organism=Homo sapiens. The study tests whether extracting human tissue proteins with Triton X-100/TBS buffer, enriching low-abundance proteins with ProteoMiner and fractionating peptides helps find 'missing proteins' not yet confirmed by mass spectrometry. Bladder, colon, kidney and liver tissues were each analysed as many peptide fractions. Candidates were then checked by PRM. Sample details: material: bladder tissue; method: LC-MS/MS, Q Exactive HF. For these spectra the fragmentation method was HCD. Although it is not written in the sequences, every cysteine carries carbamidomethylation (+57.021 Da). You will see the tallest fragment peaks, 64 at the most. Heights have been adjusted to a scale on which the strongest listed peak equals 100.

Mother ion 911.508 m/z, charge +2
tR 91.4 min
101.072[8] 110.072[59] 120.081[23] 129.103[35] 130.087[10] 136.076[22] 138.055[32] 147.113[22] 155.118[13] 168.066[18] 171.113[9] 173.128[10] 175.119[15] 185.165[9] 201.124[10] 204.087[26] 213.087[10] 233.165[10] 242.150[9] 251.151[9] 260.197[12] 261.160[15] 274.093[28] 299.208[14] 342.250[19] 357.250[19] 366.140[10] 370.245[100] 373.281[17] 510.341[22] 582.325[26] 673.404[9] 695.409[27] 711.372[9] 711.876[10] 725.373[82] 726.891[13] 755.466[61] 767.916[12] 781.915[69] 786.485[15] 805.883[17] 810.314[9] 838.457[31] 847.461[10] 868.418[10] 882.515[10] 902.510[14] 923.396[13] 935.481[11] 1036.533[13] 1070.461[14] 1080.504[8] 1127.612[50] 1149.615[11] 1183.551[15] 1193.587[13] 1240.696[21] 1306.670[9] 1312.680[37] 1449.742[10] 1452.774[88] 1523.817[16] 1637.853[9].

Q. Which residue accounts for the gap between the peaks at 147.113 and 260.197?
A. Measured gap 113.084 versus residue mass 113.084: a match to leucine or isoleucine (L/I).

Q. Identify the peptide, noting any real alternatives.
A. KGLAPDLPEDLYHLIK
Chance of being right: 99%
Other candidates: none in contention

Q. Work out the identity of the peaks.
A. 110.072 = imm(H), 129.103 = y1-H2O, 130.087 = y1-NH3, 136.076 = imm(Y), 147.113 = y1, 171.113 = int GL, 213.087 = int PD, 242.150 = int GLA, 251.151 = int HL, 260.197 = y2, 299.208 = b3, 342.250 = a4, 370.245 = b4, 373.281 = y3, 510.341 = y4, 582.325 = b6, 673.404 = y5, 695.409 = b7, 725.373 = b13(2+), 726.891 = y12(2+), 781.915 = b14(2+), 786.485 = y6, 838.457 = b15(2+), 847.461 = y15(2+), 902.510 = p-H2O(2+), 1036.533 = b10, 1127.612 = y9, 1149.615 = b11, 1240.696 = y10, 1312.680 = b12, 1449.742 = b13, 1452.774 = y12, 1523.817 = y13